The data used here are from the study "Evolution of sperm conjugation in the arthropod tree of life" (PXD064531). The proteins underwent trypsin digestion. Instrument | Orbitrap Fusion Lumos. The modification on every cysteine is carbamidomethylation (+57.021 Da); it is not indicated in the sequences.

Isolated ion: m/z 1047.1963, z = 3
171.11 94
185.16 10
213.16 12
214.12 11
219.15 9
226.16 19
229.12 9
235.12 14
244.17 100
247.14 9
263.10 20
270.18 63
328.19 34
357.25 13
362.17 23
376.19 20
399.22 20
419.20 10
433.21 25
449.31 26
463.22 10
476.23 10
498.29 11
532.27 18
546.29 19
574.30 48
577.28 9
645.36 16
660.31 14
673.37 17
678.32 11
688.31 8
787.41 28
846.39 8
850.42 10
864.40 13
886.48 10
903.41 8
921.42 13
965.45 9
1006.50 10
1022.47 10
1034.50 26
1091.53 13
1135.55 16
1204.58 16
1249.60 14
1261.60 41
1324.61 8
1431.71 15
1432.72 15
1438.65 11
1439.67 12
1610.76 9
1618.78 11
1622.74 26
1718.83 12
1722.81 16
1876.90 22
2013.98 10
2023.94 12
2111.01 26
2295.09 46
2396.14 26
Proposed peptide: VAVLDFVTPSPHGTTWGLGGTCVNVGCIPK
Reliability: secure, 99%
Modifications: only the fixed ones
Theoretical neutral mass: 3138.5631 Da
Precursor mass error: +1.3 ppm
Bond coverage: 19 of 29
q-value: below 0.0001
Neutral mass: 3138.567 Da
Assigned peaks:
171.11 94 b2
185.16 10 int. VL-CO
213.16 12 int. VL
214.12 11 int. VN
219.15 9 int. FV-CO
226.16 19 y2-H2O
229.12 9 int. LD
235.12 14 ?
244.17 100 y2
247.14 9 int. FV
263.10 20 int. DF
270.18 63 b3
328.19 34 int. VLD
357.25 13 y3
362.17 23 int. DFV
376.19 20 int. LDF
399.22 20 int. AVLD
419.20 10 int. PSPH
433.21 25 ?
449.31 26 ?
463.22 10 int. DFVT
476.23 10 int. PSPHG
498.29 11 b5
532.27 18 ?
546.29 19 ?
574.30 48 y5
577.28 9 ?
645.36 16 b6
660.31 14 ?
673.37 17 y6
678.32 11 ?
688.31 8 ?
787.41 28 y7
846.39 8 ?
850.42 10 ?
864.40 13 ?
886.48 10 y8
903.41 8 ?
921.42 13 ?
965.45 9 ?
1006.50 10 ?
1022.47 10 ?
1034.50 26 ?
1091.53 13 ?
1135.55 16 ?
1204.58 16 y11
1249.60 14 ?
1261.60 41 y12
1324.61 8 ?
1431.71 15 y14
1432.72 15 y14+i
1438.65 11 ?
1439.67 12 ?
1610.76 9 ?
1618.78 11 ?
1622.74 26 ?
1718.83 12 y16
1722.81 16 ?
1876.90 22 y18
2013.98 10 y19
2023.94 12 ?
2111.01 26 y20
2295.09 46 y22
2396.14 26 y23